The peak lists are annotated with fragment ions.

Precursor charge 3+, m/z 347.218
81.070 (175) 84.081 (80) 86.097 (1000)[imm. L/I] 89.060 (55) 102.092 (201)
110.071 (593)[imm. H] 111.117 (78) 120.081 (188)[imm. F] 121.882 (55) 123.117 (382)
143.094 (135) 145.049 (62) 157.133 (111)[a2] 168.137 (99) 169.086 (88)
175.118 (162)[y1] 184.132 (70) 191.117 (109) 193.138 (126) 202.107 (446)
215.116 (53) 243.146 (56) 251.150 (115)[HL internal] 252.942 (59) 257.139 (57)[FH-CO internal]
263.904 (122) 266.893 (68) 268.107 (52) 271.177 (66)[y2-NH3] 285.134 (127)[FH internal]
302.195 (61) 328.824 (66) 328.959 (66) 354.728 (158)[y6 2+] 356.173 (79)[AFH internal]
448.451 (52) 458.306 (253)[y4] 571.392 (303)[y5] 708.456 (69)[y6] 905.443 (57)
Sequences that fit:
1. LAFHLAVLR: 0.98
PTMs: none
Monoisotopic mass: 1038.6338 Da
Share of listed intensity explained: 53%
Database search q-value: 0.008
Measured neutral mass: 1038.632 Da

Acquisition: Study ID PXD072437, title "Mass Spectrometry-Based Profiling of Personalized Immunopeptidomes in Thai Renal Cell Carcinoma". Origin (species): Homo sapiens. Recorded for this sample: material: kidney tumour tissue; clinical group: renal cell carcinoma; extract: HLA class I immunopeptides (W6/32 immunoprecipitation); fraction: 6. The peptides were analyzed without enzymatic digestion. The mass spectrometer used for acquisition was Q Exactive HF.